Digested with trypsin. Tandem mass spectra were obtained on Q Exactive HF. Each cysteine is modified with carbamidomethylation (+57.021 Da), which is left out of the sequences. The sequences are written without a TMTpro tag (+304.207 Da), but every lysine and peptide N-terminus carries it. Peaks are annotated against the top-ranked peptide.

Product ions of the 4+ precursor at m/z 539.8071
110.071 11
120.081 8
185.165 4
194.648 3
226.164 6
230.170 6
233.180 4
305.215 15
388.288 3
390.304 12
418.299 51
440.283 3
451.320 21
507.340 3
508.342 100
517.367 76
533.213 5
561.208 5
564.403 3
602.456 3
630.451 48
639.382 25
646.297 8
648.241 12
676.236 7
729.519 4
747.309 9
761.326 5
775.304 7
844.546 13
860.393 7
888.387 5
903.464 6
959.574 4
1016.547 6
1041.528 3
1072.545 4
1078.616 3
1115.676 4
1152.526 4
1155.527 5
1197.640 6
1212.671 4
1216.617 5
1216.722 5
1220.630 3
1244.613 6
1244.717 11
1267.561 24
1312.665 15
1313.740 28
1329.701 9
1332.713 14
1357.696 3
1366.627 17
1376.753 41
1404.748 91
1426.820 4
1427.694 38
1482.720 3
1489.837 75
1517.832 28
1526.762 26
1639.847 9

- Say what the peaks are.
  * 451.320 = y1
* 226.164 = y1^2
* 508.342 = y2
* 639.382 = y3
* 1197.640 = y7
* 1312.665 = y8
* 1427.694 = y9
* 1526.762 = y10
* 1639.847 = y11
* 418.299 = b1
* 517.367 = b2
* 630.451 = b3
* 729.519 = b4
* 844.546 = b5
* 959.574 = b6
* 1115.676 = b7
* 1244.717 = b8
* 1404.748 = b9
* 1517.832 = b10
* 390.304 = a1
* 602.456 = a3
* 1216.722 = a8
* 1376.753 = a9
* 1489.837 = a10
* 561.208 = DREC internal
* 305.215 = whole tag

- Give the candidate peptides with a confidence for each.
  {"IVLVDDRECLMGK": 0.99}

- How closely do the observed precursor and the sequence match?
  The error is +0.1 ppm relative to the theoretical m/z of 539.8070.

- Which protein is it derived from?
  Phosphoribosylformylglycinamidine synthase (Pfas, D4AB17), residues 598 to 610.

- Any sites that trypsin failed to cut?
  The number of missed sites is 1: after R7.